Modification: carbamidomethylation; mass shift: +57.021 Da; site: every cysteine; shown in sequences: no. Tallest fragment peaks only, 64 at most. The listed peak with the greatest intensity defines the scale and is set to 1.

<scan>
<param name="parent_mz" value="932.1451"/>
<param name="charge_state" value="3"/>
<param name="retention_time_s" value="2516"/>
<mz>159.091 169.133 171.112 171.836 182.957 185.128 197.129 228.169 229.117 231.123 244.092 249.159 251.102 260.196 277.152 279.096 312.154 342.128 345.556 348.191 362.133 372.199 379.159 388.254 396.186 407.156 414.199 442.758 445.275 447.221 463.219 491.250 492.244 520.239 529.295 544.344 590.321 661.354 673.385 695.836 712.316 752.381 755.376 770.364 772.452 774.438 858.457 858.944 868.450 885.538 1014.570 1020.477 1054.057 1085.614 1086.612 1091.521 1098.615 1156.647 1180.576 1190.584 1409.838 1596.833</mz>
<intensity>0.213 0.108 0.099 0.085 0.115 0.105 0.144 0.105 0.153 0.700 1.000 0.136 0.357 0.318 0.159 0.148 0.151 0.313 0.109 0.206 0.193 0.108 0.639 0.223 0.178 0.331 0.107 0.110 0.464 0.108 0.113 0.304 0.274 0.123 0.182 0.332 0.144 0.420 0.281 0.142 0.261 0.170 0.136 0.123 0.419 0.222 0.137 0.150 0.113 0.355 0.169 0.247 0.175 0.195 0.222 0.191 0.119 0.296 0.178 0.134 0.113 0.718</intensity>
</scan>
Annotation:
* 260.20 = y2
* 388.25 = y4
* 445.28 = y5
* 544.34 = y6
* 673.39 = y7
* 772.45 = y8
* 885.54 = y9
* 1014.57 = y10
* 1085.61 = y11
* 1156.65 = y12
* 1596.83 = y16
* 244.09 = b3
* 407.16 = b4
* 520.24 = b5
* 770.36 = b14²⁺
* 858.46 = y17-H2O²⁺
* 858.94 = y17-NH3²⁺
* 1180.58 = b11-H2O
* 379.16 = a4
* 492.24 = a5
* 171.11 = AV internal
* 185.13 = IA internal
* 229.12 = VE internal
* 249.16 = YI-CO internal
* 251.10 = DY-CO internal
* 277.15 = YI internal
* 279.10 = DY internal
* 342.13 = PED internal
* 348.19 = YIA internal
* 372.20 = WGK internal
* 463.22 = ADYI internal
* 159.09 = imm W
* 1086.61 = y11 isotope
Likeliest peptide: GADYIAVWGKHPEDVAAEIVEVGGAIK
Conf.: very high
Modified residues: none; Formula: C127H196N32O39; Calculated monoisotopic mass: 2793.4337 Da; Intensity explained: 63%; Cleavages seen: 15 of 26; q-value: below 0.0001; From protein: DUF4861 domain-containing protein (Fjoh_3122, A5FF84); Precursor neutral mass: 2793.413 Da

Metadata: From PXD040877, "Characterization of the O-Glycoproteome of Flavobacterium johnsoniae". Source organism: Flavobacterium johnsoniae UW101. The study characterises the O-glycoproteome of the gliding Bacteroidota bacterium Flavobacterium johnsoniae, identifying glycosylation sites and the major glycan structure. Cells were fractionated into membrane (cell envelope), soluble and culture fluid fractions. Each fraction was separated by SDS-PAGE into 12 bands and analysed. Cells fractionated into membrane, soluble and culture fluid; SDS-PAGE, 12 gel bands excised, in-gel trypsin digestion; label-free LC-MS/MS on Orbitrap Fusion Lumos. The peptides result from digestion with trypsin. Measured on Orbitrap Fusion Lumos.